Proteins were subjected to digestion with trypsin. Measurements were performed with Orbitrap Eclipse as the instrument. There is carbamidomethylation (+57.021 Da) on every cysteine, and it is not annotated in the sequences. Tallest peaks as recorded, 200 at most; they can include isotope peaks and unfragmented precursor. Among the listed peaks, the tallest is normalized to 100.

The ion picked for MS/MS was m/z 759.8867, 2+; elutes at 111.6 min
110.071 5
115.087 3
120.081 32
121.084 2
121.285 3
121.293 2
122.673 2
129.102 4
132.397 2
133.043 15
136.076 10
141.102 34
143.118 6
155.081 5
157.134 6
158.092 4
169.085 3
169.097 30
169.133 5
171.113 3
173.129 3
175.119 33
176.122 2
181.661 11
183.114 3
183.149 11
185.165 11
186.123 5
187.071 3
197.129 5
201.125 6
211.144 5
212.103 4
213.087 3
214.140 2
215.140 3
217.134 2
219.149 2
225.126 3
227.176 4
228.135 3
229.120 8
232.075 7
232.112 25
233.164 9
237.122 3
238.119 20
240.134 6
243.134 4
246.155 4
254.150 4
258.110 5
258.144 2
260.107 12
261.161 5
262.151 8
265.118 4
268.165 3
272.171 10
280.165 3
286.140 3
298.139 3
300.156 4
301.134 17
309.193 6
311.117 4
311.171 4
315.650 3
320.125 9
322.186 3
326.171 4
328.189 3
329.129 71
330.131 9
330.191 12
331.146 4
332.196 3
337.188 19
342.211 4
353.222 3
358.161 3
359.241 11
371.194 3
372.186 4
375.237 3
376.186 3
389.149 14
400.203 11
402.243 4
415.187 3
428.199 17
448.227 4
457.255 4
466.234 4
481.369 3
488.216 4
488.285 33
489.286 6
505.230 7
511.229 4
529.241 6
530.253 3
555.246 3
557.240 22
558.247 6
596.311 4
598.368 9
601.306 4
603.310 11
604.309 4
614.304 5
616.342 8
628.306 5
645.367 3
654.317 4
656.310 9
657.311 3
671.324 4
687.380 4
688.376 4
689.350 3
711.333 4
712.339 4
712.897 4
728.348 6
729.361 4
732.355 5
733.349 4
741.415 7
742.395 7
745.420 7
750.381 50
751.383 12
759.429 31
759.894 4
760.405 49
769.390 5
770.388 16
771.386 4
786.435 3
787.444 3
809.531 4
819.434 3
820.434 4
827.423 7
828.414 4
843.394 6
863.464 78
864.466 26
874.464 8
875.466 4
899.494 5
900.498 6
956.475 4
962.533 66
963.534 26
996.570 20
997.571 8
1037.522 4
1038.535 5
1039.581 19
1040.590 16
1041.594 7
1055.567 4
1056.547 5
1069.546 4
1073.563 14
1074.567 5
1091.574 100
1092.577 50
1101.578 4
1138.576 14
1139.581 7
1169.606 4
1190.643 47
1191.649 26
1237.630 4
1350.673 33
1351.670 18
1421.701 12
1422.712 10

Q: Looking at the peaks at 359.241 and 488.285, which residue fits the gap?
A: The difference is 129.044, which corresponds to glutamate (E), residue mass 129.043.

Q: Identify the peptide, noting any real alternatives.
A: PACVEVLFDELAR
Confidence: 99%
Next best: -

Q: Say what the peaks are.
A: 175.12 is y1; 246.16 is y2; 359.24 is y3; 488.29 is y4; 603.31 is y5; 750.38 is y6; 863.46 is y7; 962.53 is y8; 1091.57 is y9; 1190.64 is y10; 1350.67 is y11; 1421.70 is y12; 169.10 is b2; 329.13 is b3; 428.20 is b4; 557.24 is b5; 656.31 is b6; 769.39 is b7; 158.09 is y1-NH3; 342.21 is y3-NH3; 733.35 is y6-NH3; 1073.56 is y9-H2O; 311.12 is b3-H2O; 141.10 is a2; 301.13 is a3; 400.20 is a4; 529.24 is a5; 201.13 is internal VE-CO; 215.14 is internal EL-CO; 225.13 is internal EL-H2O; 229.12 is internal VE; 232.08 is internal AC; 232.11 is internal CV-CO; 233.16 is internal LF-CO; 243.13 is internal EL; 260.11 is internal CV; 261.16 is internal LF; 328.19 is internal VEV; 331.15 is internal ACV; 358.16 is internal DEL; 376.19 is internal LFD; 389.15 is internal CVE; 488.22 is internal CVEV; 505.23 is internal LFDE; 120.08 is immonium F; 133.04 is immonium C(cam); 121.08 is immonium F isotope; 176.12 is y1 isotope; 330.13 is b3 isotope; 489.29 is y4 isotope; 558.25 is b5 isotope; 604.31 is y5 isotope; 657.31 is b6 isotope; 751.38 is y6 isotope; 864.47 is y7 isotope; 963.53 is y8 isotope; 1074.57 is y9-H2O isotope; 1092.58 is y9 isotope; 1191.65 is y10 isotope; 1351.67 is y11 isotope; 1422.71 is y12 isotope

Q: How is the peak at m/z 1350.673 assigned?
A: m/z 1350.673 is assigned as y11, that is, the last 11 residues (CVEVLFDELAR), charge 1+.